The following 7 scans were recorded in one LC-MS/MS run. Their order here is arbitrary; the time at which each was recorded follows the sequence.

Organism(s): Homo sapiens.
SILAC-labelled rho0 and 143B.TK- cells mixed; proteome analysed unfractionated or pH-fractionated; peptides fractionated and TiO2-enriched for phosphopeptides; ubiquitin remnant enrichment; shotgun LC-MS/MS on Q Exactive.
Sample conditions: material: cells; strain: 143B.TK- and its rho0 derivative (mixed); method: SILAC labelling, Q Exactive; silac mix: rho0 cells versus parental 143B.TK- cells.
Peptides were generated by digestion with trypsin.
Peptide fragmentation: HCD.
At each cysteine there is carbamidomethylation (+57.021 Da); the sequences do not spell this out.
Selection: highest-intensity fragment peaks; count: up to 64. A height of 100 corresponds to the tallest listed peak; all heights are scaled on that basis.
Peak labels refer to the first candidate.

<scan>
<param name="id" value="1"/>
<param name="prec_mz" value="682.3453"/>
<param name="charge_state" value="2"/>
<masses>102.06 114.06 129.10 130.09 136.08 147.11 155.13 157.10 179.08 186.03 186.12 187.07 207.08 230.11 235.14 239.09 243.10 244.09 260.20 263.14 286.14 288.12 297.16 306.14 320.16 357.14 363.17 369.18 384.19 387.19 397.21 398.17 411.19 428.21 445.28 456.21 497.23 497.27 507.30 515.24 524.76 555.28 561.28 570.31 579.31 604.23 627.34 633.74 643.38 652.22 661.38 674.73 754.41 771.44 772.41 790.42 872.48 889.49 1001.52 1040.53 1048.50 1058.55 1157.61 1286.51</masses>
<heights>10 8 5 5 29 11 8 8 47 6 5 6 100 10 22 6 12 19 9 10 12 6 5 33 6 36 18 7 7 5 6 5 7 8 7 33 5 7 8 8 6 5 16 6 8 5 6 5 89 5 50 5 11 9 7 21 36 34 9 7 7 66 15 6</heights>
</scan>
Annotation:
m/z 102.06: imm. E
m/z 129.10: y1-H2O
m/z 130.09: y1-NH3
m/z 136.08: imm. Y
m/z 147.11: y1
m/z 157.10: VG internal
m/z 179.08: a1
m/z 187.07: GE internal
m/z 207.08: b1
m/z 230.11: TQ internal
m/z 260.20: y2
m/z 286.14: VGE internal
m/z 288.12: GET internal
m/z 306.14: b2
m/z 363.17: b3
m/z 384.19: QPTG internal
m/z 387.19: VGET internal
m/z 428.21: TQPT internal
m/z 445.28: y4
m/z 456.21: ETQP internal
m/z 497.27: PTGQI internal
m/z 570.31: y11-H2O^2+
m/z 579.31: y11^2+
m/z 643.38: y6
m/z 754.41: y7-NH3
m/z 771.44: y7
m/z 872.48: y8
m/z 1001.52: y9
m/z 1040.53: y10-H2O
m/z 1058.55: y10
m/z 1157.61: y11
Interpretation: [Carbamyl]-YVGETQPTGQIK, 99%
Recorded at 83.4 min

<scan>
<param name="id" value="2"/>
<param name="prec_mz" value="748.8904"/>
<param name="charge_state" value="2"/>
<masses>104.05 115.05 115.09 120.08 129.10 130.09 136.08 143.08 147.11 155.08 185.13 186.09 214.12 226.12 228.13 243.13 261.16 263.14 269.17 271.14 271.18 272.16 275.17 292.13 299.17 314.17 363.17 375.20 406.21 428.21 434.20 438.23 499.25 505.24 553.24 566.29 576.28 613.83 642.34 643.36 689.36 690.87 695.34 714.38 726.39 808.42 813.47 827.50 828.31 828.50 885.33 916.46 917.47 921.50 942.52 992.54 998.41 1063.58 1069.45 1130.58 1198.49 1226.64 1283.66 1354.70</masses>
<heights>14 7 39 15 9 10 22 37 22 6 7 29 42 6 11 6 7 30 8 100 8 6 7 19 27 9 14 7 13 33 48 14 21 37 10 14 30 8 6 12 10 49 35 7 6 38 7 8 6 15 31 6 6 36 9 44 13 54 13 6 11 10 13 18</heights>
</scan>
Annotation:
m/z 115.09: a1
m/z 129.10: y1-H2O
m/z 130.09: y1-NH3
m/z 136.08: imm. Y
m/z 143.08: b1
m/z 147.11: y1
m/z 185.13: AL internal
m/z 214.12: b2
m/z 243.13: LE internal
m/z 271.14: b3
m/z 275.17: y2
m/z 292.13: QY internal
m/z 363.17: AGYA internal
m/z 406.21: a4
m/z 434.20: b4
m/z 438.23: y3
m/z 505.24: b5
m/z 566.29: y4
m/z 576.28: b6
m/z 689.36: b7
m/z 695.34: y5
m/z 808.42: y6
m/z 921.50: y7
m/z 992.54: y8
m/z 1063.58: y9
m/z 1226.64: y10
m/z 1283.66: y11
m/z 1354.70: y12
Interpretation: [Carbamyl]-VAGYAALLEQYQK, 99%
Recorded at 187.0 min

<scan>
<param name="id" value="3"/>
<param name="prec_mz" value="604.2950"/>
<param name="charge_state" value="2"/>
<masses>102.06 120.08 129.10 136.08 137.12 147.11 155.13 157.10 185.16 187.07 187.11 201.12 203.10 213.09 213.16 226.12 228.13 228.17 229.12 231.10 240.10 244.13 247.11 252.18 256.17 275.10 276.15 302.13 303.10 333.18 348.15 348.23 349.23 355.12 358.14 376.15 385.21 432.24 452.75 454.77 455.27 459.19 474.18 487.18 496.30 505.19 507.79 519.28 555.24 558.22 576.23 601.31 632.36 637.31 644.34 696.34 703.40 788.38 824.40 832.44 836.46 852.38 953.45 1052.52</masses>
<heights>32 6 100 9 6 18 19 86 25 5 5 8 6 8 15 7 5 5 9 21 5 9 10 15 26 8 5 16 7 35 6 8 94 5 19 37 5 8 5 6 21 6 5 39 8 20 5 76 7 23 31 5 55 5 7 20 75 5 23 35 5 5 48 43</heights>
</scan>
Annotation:
m/z 102.06: imm. E
m/z 129.10: y1-H2O
m/z 136.08: imm. Y
m/z 147.11: y1
m/z 226.12: SVG-H2O internal
m/z 244.13: SVG internal
m/z 247.11: a2
m/z 275.10: b2
m/z 276.15: y2
m/z 302.13: TEA internal
m/z 333.18: y3
m/z 348.15: a3
m/z 358.14: b3-H2O
m/z 376.15: b3
m/z 432.24: y4
m/z 487.18: b4-H2O
m/z 505.19: b4
m/z 519.28: y5
m/z 558.22: b5-H2O
m/z 576.23: b5
m/z 632.36: y6
m/z 703.40: y7
m/z 832.44: y8
Interpretation: [Gln->pyro-Glu]-QYTEAISVGEK, 99%
Recorded at 107.2 min

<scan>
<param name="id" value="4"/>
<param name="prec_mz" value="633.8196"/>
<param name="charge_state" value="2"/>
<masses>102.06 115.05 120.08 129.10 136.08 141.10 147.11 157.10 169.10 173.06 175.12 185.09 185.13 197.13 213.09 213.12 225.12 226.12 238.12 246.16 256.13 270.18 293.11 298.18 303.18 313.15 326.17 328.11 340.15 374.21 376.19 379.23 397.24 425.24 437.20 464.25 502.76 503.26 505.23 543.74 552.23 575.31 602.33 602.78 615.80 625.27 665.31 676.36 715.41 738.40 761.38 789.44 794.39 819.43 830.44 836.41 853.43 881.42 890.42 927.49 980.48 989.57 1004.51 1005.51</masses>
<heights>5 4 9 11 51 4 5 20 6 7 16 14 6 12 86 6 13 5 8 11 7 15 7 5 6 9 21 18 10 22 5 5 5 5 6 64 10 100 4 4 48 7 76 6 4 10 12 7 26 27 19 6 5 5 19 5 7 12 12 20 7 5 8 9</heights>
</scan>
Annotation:
m/z 102.06: imm. E
m/z 175.12: y1
m/z 185.09: DP-CO internal
m/z 197.13: a2
m/z 213.09: DP internal
m/z 225.12: b2
m/z 303.18: y2
m/z 326.17: LDP internal
m/z 328.11: DPD internal
m/z 340.15: b3
m/z 374.21: y3
m/z 425.24: PDLV internal
m/z 437.20: b4
m/z 464.25: y8^2+
m/z 503.26: y4
m/z 552.23: b5
m/z 602.33: y5
m/z 665.31: b6
m/z 715.41: y6
m/z 830.44: y7
m/z 927.49: y8
Interpretation: [Gln->pyro-Glu]-QLDPDLVEAQR, 99%
Recorded at 144.0 min

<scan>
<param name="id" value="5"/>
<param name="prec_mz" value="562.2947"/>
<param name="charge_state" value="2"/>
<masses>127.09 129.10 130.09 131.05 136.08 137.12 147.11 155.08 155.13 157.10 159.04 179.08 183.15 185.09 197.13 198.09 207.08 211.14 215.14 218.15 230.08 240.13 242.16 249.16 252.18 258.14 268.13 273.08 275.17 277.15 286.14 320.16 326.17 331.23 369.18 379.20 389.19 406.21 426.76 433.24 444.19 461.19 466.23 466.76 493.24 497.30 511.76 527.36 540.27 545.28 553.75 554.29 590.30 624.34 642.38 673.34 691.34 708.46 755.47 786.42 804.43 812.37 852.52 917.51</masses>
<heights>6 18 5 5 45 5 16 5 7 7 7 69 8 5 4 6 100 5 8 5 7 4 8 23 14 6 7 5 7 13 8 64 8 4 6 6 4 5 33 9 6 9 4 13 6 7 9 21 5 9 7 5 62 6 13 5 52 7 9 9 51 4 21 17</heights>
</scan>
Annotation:
m/z 129.10: y1-H2O
m/z 130.09: y1-NH3
m/z 136.08: imm. Y
m/z 147.11: y1
m/z 157.10: PS-CO internal
m/z 179.08: a1
m/z 185.09: PS internal
m/z 197.13: LT-H2O internal
m/z 207.08: b1
m/z 215.14: LT internal
m/z 258.14: y2-NH3
m/z 268.13: TPS-H2O internal
m/z 275.17: y2
m/z 286.14: TPS internal
m/z 320.16: b2
m/z 389.19: y3-NH3
m/z 406.21: y3
m/z 433.24: b3
m/z 444.19: PSMQ internal
m/z 493.24: y4
m/z 590.30: y5
m/z 673.34: y6-H2O
m/z 691.34: y6
m/z 786.42: y7-H2O
m/z 804.43: y7
m/z 917.51: y8
Interpretation: [Carbamyl]-YLLTPSMQK, 99%
Recorded at 150.1 min

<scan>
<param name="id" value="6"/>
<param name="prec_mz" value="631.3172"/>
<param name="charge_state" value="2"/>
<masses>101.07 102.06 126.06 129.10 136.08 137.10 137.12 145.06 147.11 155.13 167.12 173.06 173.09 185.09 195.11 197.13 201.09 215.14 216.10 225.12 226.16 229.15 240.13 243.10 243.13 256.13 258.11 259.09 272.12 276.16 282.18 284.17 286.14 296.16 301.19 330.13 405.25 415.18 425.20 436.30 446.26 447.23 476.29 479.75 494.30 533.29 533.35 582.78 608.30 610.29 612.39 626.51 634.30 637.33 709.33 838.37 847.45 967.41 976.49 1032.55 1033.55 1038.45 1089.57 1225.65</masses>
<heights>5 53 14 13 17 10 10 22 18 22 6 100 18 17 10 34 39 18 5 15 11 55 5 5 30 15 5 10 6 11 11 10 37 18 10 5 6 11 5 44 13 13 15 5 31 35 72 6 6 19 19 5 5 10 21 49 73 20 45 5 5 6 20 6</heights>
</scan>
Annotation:
m/z 101.07: imm. Q
m/z 102.06: imm. E
m/z 129.10: y1-H2O
m/z 145.06: a1
m/z 147.11: y1
m/z 173.06: b1
m/z 276.16: y2
m/z 286.14: b2
m/z 415.18: b3
m/z 446.26: y4
m/z 479.75: y9-H2O^2+
m/z 533.29: y5
m/z 847.45: y8
m/z 976.49: y9
m/z 1089.57: y10
Interpretation: [Carbamyl]-ELESQVSGLEK, 99%
Recorded at 128.3 min

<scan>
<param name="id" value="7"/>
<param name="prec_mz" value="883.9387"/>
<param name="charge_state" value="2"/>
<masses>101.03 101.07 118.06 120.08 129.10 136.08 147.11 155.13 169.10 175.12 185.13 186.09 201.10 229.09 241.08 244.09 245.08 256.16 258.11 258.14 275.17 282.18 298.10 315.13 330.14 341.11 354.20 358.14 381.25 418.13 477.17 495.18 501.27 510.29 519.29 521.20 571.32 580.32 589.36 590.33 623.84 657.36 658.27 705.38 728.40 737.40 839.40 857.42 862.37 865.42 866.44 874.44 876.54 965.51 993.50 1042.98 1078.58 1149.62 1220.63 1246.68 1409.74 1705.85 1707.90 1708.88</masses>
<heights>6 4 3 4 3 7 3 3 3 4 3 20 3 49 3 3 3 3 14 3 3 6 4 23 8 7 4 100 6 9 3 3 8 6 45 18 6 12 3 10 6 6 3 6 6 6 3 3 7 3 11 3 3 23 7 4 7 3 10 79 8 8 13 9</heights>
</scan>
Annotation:
m/z 101.03: b1
m/z 101.07: imm. Q
m/z 120.08: imm. F
m/z 129.10: y1-H2O
m/z 136.08: imm. Y
m/z 147.11: y1
m/z 169.10: PA internal
m/z 185.13: AI internal
m/z 201.10: a2
m/z 229.09: b2
m/z 258.11: QE internal
m/z 258.14: y2-NH3
m/z 275.17: y2
m/z 282.18: PAI internal
m/z 330.14: a3
m/z 341.11: b3-NH3
m/z 358.14: b3
m/z 381.25: PAIV internal
m/z 510.29: PAIVE internal
m/z 519.29: y4
m/z 521.20: b4
m/z 590.33: y5
m/z 623.84: y11^2+
m/z 657.36: PAIVEF internal
m/z 705.38: y12^2+
m/z 737.40: y6
m/z 866.44: y7
m/z 965.51: y8
m/z 1078.58: y9
m/z 1149.62: y10
m/z 1246.68: y11
m/z 1409.74: y12
Interpretation: [Carbamyl]-GQEYPAIVEFAPFQK, 99%
Recorded at 188.8 min